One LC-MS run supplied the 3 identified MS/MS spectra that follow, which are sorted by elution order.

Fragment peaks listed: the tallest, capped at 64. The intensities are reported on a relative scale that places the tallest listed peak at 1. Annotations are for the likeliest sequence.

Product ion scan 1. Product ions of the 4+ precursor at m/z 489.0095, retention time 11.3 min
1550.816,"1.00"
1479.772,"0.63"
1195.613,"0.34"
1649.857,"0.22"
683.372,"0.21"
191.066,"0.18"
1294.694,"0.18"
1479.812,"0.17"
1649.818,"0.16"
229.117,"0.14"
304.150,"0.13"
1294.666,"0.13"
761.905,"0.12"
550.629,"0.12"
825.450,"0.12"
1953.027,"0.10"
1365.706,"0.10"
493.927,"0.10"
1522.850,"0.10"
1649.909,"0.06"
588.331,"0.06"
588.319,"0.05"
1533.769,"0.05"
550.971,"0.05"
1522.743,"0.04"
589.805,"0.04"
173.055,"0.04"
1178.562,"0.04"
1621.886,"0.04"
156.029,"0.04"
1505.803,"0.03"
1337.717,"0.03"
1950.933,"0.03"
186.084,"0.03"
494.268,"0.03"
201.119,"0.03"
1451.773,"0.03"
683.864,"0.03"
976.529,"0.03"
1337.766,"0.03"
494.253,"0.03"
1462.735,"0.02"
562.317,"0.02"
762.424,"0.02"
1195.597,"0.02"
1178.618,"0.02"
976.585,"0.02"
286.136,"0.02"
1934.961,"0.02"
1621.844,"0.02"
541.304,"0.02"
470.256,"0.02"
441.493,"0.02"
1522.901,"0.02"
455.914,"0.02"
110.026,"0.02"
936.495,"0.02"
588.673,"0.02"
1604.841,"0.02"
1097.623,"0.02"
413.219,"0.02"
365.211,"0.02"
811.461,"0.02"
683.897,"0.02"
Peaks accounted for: 191.066 (y2); 304.150 (y3); 1195.613 (b11); 1294.694 (b12); 1365.706 (b13); 683.372 (b13++); 455.914 (b13+++); 1479.772 (b14); 493.927 (b14+++); 1550.816 (b15); 1649.857 (b16); 825.450 (b16++); 550.629 (b16+++); 588.319 (b17+++); 173.055 (y2-H2O); 286.136 (y3-H2O); 976.529 (b9-NH3); 589.805 (b11-NH3++); 1462.735 (b14-NH3); 1533.769 (b15-NH3); 1451.773 (a14); 1621.886 (a16); 1953.027 (precursor); 229.117 (int LD)
Call: KPRPTRAEGSDVANAVLDG
Chance of being right: 90%
Modified residues: none | Monoisotopic mass: 1952.0076 Da | Mass error: +0.7 ppm | Observed mass: 1952.009 Da | Residues the ladder does not order: K1-D11, D18-G19

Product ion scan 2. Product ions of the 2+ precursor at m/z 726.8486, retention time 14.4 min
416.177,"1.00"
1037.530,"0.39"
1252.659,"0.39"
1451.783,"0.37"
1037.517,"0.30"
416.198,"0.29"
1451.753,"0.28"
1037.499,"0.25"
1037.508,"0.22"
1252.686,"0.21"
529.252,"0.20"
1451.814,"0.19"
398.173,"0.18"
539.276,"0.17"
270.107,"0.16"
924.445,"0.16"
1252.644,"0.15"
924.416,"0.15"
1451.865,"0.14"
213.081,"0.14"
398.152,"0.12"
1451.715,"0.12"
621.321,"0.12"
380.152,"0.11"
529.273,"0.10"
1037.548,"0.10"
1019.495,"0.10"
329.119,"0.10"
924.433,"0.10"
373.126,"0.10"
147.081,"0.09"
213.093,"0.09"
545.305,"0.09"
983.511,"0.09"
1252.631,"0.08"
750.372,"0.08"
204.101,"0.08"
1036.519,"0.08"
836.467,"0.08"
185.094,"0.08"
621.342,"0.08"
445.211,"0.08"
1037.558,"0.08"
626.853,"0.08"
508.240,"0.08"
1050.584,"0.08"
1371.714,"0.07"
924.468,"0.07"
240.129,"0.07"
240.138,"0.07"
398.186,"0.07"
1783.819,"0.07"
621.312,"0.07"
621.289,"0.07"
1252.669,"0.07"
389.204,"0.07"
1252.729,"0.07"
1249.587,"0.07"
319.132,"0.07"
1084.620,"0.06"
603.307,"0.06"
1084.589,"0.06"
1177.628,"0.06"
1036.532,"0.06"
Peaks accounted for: 204.101 (y2); 416.177 (y4); 529.252 (y5); 924.433 (b8); 1037.517 (b9); 1249.587 (b11); 398.173 (y4-H2O); 1019.495 (b9-H2O); 270.107 (int PDG); 508.240 (int EKSY)
Call: SSLEKSYELPDGQ
Chance of being right: 90%
Modified residues: none | Monoisotopic mass: 1451.6780 Da | Mass error: +3.2 ppm | Observed mass: 1451.683 Da | Residues the ladder does not order: S1-E8, P10-D11, G12-Q13

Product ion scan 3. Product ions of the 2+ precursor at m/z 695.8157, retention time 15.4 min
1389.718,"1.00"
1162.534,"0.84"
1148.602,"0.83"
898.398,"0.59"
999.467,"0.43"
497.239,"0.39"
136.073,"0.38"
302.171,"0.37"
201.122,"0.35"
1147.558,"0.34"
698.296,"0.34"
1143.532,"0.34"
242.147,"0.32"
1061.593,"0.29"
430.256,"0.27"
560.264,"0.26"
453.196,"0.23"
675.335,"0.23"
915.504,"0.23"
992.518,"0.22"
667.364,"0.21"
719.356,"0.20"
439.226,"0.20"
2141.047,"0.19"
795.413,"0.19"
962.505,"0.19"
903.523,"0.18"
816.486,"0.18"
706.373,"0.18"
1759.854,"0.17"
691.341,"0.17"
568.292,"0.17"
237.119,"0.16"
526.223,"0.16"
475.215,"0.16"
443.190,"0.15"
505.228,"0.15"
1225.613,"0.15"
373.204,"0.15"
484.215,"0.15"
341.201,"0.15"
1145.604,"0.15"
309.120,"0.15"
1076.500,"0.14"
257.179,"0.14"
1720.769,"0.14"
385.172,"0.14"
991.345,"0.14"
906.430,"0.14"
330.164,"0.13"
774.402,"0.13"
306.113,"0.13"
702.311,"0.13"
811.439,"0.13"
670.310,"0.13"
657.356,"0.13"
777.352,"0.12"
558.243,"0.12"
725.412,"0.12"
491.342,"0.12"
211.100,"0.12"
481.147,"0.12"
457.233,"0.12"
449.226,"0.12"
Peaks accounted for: 302.171 (y3); 439.226 (y4); 795.413 (y7); 898.398 (y8); 999.467 (y9); 1162.534 (y10); 475.215 (b4-H2O); 201.122 (a2); 136.073 (imm. Y)
Call: EVYTCQVEHPSV
Chance of being right: 90%
Modified residues: none | Monoisotopic mass: 1389.6235 Da | Mass error: -4.8 ppm | Observed mass: 1389.617 Da | Residues the ladder does not order: E1-V2, Q6-E8, P10-V12

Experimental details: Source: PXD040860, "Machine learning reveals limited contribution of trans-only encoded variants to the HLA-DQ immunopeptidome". The sample originates from Homo sapiens. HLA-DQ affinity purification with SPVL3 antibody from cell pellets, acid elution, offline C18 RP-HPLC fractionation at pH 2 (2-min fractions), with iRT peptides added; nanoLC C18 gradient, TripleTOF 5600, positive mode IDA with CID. Conditions of this sample: run type: fraction series; strain: IHW09052; material: HLA-homozygous B lymphoblastoid cells; medium: RPMI with 15% fetal bovine serum and sodium pyruvate; extract: HLA-DQ-bound peptides (SPVL3 antibody affinity eluate); fraction: RP-HPLC fraction 19. There was no protease digestion in this experiment. For these measurements the instrument was TripleTOF 5600.